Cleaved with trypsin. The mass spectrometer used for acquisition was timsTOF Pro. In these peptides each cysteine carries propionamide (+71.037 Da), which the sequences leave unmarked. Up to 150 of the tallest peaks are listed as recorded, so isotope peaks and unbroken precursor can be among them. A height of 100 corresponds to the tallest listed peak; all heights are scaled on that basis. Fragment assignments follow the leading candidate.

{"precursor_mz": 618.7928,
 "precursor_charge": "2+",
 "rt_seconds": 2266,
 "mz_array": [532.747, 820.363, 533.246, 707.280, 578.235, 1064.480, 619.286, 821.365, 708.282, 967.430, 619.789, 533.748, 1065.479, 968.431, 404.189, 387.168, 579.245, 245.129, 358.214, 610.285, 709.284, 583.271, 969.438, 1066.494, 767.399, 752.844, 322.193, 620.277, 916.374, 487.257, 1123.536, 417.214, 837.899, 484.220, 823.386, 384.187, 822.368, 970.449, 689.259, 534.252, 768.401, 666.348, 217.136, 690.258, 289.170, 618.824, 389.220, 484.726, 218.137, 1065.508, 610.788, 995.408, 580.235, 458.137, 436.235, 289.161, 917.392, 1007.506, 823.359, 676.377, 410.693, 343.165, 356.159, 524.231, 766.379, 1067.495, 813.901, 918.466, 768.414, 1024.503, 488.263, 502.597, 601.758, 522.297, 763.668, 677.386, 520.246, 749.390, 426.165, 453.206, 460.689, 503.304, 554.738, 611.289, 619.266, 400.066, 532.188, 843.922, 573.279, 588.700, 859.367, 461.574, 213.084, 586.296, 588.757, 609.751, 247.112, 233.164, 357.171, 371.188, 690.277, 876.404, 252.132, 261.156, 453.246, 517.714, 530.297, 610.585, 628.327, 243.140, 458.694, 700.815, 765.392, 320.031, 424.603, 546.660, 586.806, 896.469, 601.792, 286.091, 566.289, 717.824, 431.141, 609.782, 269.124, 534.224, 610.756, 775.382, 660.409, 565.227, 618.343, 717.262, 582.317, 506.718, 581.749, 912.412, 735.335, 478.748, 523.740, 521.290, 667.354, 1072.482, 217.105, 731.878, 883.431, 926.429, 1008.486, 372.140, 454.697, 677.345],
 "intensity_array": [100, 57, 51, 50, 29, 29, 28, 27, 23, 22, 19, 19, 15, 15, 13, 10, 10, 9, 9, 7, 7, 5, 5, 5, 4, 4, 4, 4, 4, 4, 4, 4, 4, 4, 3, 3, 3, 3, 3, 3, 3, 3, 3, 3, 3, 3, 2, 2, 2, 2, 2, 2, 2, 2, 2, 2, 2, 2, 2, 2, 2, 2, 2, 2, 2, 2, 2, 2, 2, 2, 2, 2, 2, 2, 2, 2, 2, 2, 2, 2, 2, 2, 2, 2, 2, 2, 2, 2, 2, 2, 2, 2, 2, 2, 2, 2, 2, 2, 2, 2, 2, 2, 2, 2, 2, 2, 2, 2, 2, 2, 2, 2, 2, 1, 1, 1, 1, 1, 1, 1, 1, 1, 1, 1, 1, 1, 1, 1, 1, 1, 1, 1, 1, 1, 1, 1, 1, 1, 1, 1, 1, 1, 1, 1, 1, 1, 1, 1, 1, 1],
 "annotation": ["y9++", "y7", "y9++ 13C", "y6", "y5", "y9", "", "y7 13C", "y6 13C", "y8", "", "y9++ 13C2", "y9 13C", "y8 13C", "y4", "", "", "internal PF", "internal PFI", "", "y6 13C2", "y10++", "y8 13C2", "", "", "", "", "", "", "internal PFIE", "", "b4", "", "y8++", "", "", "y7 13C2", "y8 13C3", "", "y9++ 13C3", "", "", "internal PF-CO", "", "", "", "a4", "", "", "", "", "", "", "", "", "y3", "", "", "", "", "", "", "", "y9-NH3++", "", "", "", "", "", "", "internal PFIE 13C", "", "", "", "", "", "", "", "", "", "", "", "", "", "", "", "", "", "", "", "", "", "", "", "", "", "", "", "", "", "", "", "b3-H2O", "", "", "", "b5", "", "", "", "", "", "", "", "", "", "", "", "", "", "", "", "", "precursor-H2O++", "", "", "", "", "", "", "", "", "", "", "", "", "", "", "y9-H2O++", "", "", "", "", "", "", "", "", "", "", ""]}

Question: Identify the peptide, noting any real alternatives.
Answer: ATPFIECN[Deamidated]GGR - 98%